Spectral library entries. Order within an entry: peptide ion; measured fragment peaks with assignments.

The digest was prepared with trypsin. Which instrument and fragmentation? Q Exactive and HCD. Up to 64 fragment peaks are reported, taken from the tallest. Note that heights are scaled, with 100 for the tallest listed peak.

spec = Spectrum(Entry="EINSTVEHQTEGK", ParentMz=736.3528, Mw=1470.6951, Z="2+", mass=np.array([101.071, 110.072, 129.103, 133.044, 147.113, 166.053, 175.119, 185.165, 186.124, 197.129, 204.135, 212.104, 213.161, 215.139, 225.123, 230.115, 239.114, 242.151, 243.135, 277.086, 287.082, 295.097, 301.510, 305.095, 326.116, 333.179, 339.165, 341.220, 396.144, 434.224, 438.275, 442.267, 452.164, 465.758, 489.168, 506.192, 507.178, 524.201, 553.302, 558.275, 562.287, 571.312, 606.787, 615.291, 637.284, 672.302, 677.814, 686.825, 699.339, 705.348, 718.345, 718.838, 727.348, 728.366, 776.333, 828.387, 927.458, 1004.449, 1028.496, 1115.531, 1134.543, 1229.576, 1232.518, 1268.593]), ab=np.array([27, 8, 15, 14, 21, 63, 12, 15, 11, 26, 35, 18, 19, 100, 19, 24, 38, 13, 24, 28, 28, 29, 12, 15, 25, 7, 22, 33, 59, 23, 7, 29, 17, 13, 21, 42, 14, 41, 21, 8, 20, 7, 11, 54, 11, 71, 9, 24, 36, 23, 32, 24, 60, 10, 56, 44, 38, 70, 31, 33, 19, 50, 15, 14]), ann=["Q immonium", "H immonium", "y1-H2O", "", "y1", "", "", "", "y2-H2O", "", "y2", "", "", "a2", "b2-H2O", "", "", "", "b2", "", "", "", "", "", "", "y3", "b3-H2O", "", "", "y4", "", "", "", "", "", "", "", "", "", "y10²⁺", "y5", "", "y11-NH3²⁺", "y11²⁺", "", "", "", "", "y6", "", "", "", "prec-H2O²⁺", "", "", "y7", "y8", "", "y9", "y10", "", "y11", "", "b11"])
How sure: firm, 99%

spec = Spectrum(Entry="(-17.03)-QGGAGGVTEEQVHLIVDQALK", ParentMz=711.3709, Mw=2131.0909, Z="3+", mass=np.array([101.071, 110.072, 120.081, 129.103, 130.087, 136.076, 147.113, 173.129, 186.124, 187.144, 201.124, 203.104, 204.134, 214.120, 215.139, 231.097, 260.197, 269.125, 297.120, 312.155, 326.146, 331.235, 354.141, 360.141, 383.168, 393.152, 411.163, 442.271, 459.292, 482.237, 488.199, 510.230, 518.811, 574.321, 587.267, 611.278, 623.867, 632.382, 673.390, 687.893, 696.896, 705.369, 724.324, 752.418, 761.418, 786.472, 802.936, 803.437, 811.942, 837.414, 844.433, 861.478, 889.987, 899.556, 918.497, 950.497, 1036.617, 1049.561, 1050.531, 1135.686, 1164.591, 1263.724, 1278.583, 1363.695]), ab=np.array([10, 7, 9, 18, 8, 7, 21, 5, 7, 45, 7, 5, 8, 5, 24, 18, 15, 43, 49, 5, 12, 7, 75, 6, 19, 14, 93, 5, 16, 21, 9, 8, 9, 12, 7, 5, 6, 5, 18, 7, 19, 6, 7, 7, 21, 20, 5, 7, 100, 8, 6, 18, 25, 21, 25, 8, 42, 5, 5, 12, 6, 6, 9, 5]), ann=["Q immonium", "H immonium", "", "y1-H2O", "y1-NH3", "", "y1", "internal-VT-CO", "", "", "internal-VT", "internal-TE-CO", "", "internal-GGV", "", "internal-TE", "y2", "a4", "b4", "", "a5", "y3", "b5", "internal-TEE", "a6", "b6-H2O", "b6", "y4-NH3", "y4", "a7", "internal-TEEQ", "b7", "y9²⁺", "y5", "", "b8", "y11-NH3²⁺", "y11²⁺", "y6", "y12-H2O²⁺", "y12²⁺", "prec-H2O³⁺", "", "y13-H2O²⁺", "y13²⁺", "y7", "y14-H2O²⁺", "y14-H2O²⁺ iso1", "y14²⁺", "b17²⁺", "", "y15²⁺", "y16²⁺", "y8", "y17²⁺", "", "y9", "", "", "y10", "", "", "", ""])
How sure: firm, 99%